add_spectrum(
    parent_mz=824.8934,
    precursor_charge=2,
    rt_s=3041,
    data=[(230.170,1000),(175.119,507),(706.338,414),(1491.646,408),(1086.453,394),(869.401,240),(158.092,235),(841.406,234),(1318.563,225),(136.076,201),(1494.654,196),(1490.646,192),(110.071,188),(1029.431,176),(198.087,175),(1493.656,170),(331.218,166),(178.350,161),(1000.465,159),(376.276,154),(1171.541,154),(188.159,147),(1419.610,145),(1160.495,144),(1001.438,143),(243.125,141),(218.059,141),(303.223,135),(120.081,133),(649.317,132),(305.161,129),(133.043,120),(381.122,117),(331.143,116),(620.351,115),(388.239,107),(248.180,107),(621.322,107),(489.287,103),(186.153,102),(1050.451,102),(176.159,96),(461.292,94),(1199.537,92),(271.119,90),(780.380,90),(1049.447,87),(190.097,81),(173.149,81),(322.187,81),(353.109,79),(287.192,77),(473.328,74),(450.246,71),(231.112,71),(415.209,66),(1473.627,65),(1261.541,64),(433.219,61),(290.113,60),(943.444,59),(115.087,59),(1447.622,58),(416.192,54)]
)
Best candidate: [TMT6plex]-TGTC[Carbamidomethyl]GYC[Carbamidomethyl]GLQFR
Posterior probability: 99%
Modified residues: a TMT 6/10/11-plex tag on the N-terminus, carbamidomethylation on C4 and carbamidomethylation on C7
Molecular formula: C67[13C]4H110N19[15N]O21S2
Theoretical neutral mass: 1647.7700 Da
Organism: Homo sapiens
Observed mass: 1647.772 Da
Ion assignments: 175.119 -> y1 | 322.187 -> y2 | 450.246 -> y3 | 620.351 -> y5 | 780.380 -> y6 | 943.444 -> y7 | 1000.465 -> y8 | 1160.495 -> y9 | 1261.541 -> y10 | 1318.563 -> y11 | 331.218 -> b1 | 388.239 -> b2 | 489.287 -> b3 | 649.317 -> b4 | 706.338 -> b5 | 869.401 -> b6 | 1029.431 -> b7 | 1086.453 -> b8 | 1199.537 -> b9 | 158.092 -> y1-NH3 | 305.161 -> y2-NH3 | 433.219 -> y3-NH3 | 303.223 -> a1 | 461.292 -> a3 | 621.322 -> a4 | 841.406 -> a6 | 1001.438 -> a7 | 1171.541 -> a9 | 218.059 -> int C[Carbamidomethyl]G | 331.143 -> int C[Carbamidomethyl]GL | 381.122 -> int C[Carbamidomethyl]GY | 120.081 -> imm F | 133.043 -> imm C(cam) | 136.076 -> imm Y | 230.170 -> whole tag

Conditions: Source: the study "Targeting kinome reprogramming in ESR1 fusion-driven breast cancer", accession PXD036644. The study's record names Homo sapiens and Mus musculus. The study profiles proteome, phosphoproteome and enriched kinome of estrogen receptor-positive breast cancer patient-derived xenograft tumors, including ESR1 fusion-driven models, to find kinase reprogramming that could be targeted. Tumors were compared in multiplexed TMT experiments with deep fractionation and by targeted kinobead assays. The sample: material: patient-derived xenograft tumor; clinical group: ER-positive breast cancer; fraction: 04. Digestion enzyme: trypsin. Fragment spectra were generated by HCD and measured on LTQ Orbitrap.